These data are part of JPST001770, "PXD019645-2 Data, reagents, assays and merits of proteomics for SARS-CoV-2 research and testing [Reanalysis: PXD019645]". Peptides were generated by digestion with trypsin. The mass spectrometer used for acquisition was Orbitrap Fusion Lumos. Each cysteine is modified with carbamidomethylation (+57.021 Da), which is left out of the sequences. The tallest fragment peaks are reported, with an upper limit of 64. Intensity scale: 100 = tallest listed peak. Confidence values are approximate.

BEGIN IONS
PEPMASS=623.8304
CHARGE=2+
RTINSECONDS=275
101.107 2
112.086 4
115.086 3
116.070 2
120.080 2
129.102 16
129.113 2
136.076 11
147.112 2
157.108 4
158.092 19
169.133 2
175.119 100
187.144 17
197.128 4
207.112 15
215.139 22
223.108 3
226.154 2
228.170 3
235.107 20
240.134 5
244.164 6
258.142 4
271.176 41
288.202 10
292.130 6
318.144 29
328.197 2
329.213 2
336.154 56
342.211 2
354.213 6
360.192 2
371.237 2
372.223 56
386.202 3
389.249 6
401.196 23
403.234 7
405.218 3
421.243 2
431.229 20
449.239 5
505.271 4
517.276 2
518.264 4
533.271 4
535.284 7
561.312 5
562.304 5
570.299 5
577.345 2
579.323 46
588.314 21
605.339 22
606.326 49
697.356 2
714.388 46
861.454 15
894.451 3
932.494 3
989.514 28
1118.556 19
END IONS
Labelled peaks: 175.119 (y1 +R); 518.264 (y4 +TQN); 714.388 (y6 +PV); 861.454 (y7 +F); 431.229 (y7²⁺); 932.494 (y8 +A); 989.514 (y9 +G); 1118.556 (y10 +E); 258.142 (b2 +KE); 386.202 (b4 +GA); 533.271 (b5 +F); 157.108 (y1-H2O); 158.092 (y1-NH3); 697.356 (y6-NH3); 240.134 (b2-H2O); 101.107 (a1); 112.086 (immonium R-NH3); 120.080 (immonium F); 129.113 (immonium R)
Peptide: KEGAFPVTQNR (prob. 99%)
Theoretical neutral mass: 1245.6466 Da; Precursor error: -0.3 ppm; Bonds covered: 7 of 10